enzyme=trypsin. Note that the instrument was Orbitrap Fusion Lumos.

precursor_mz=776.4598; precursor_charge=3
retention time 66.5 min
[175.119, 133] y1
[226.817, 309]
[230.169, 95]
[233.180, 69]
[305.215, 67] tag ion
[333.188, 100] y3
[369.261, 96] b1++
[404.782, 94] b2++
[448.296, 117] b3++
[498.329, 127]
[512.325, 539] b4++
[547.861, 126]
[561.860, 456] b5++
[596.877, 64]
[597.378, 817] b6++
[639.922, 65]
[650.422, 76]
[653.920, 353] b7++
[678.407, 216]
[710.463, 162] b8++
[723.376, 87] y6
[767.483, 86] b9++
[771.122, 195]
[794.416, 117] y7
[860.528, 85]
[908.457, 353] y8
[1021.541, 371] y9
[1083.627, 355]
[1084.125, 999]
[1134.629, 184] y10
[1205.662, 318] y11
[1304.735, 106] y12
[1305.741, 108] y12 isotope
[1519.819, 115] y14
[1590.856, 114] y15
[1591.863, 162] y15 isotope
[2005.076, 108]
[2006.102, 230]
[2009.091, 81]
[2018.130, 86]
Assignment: [TMTpro]-K[TMTpro]ASQVAILNANYIASR
Chance of being right: 99%
Mods: a TMTpro tag on the N-terminus and a TMTpro tag on K1; Theoretical neutral mass: 2326.3618 Da; Bonds covered: 12 of 15; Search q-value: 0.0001; Observed mass: 2326.358 Da